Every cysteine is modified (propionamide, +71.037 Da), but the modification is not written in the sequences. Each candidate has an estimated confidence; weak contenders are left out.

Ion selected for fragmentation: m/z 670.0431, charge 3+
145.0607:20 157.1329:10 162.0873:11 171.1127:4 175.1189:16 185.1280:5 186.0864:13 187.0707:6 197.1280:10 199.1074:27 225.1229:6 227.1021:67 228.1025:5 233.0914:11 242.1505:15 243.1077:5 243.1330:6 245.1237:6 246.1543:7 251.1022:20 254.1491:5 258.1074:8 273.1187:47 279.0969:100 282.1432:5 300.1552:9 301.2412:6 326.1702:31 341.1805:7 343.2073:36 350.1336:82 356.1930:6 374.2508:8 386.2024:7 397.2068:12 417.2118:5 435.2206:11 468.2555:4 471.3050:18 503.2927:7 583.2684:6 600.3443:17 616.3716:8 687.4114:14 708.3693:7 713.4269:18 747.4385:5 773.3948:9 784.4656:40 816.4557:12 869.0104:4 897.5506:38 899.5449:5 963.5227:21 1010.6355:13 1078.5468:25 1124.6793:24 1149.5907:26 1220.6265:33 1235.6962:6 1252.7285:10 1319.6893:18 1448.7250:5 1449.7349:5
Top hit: SGQLEGALQNLLALEKPAR
Probability: 0.99
Other contenders: none
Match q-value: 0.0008
Measured neutral mass: 2007.107 Da
Order not shown by the fragments: S1-G2, G6-L8
Peak labels:
y1 +R 175.1189
y2 +A 246.1543
y3 +P 343.2073
y4 +K 471.3050
y5 +E 600.3443
y6 +L 713.4269
y7 +A 784.4656
y8 +L 897.5506
y9 +L 1010.6355
y10 +N 1124.6793
y11 +Q 1252.7285
y14++ +GAL 747.4385
b2 +SG 145.0607
b3 +Q 273.1187
b4 +L 386.2024
y11-NH3 1235.6962
a3 245.1237
int GAL 242.1505
int EGA 258.1074
int LEG-H2O 282.1432
int LEG 300.1552
int LQN 356.1930

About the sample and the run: Conditions of this sample: method: Q Exactive HF. The digest was prepared with trypsin. The technique used to fragment the peptides was HCD.